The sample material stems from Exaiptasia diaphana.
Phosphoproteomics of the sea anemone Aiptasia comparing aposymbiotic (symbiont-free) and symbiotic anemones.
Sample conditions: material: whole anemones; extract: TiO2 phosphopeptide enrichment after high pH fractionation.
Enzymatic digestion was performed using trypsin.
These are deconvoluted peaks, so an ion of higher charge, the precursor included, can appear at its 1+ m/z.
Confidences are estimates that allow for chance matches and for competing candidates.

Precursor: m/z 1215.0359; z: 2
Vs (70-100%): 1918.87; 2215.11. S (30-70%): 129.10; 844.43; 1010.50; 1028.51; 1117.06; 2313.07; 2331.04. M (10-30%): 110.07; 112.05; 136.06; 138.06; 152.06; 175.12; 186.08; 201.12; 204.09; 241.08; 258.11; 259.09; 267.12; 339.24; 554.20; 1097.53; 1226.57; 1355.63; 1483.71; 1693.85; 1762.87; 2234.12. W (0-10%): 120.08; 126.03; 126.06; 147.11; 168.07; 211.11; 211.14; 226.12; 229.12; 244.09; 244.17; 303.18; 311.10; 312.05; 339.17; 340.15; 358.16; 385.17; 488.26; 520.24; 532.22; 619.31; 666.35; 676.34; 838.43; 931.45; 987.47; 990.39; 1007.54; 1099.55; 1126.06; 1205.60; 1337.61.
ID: EEVLS[Phospho]PLKEES[Phospho]PSPASTANQR
Assignment confidence: 99%
Other contenders: n/a
Calculated monoisotopic mass: 2428.0560 Da
Precursor error: +0.5 ppm
Explained intensity: 34%
Backbone bonds with an ion: 8 of 20
Observed mass: 2428.057 Da
Peak labels:
  175.12 y1
  241.08 b2-H2O
  259.09 b2
  303.18 y2
  339.24 internal PLK
  340.15 b3-H2O
  358.16 b3
  488.26 y4
  676.34 y6
  844.43 y8
  987.47 y18-H3PO4^2+
  1007.54 b9-H3PO4
  1010.50 y10-H2O
  1028.51 y10
  1097.53 y11-H3PO4
  1226.57 y12-H3PO4
  1355.63 y13-H3PO4
  1483.71 y14-H3PO4
  1693.85 y16-H3PO4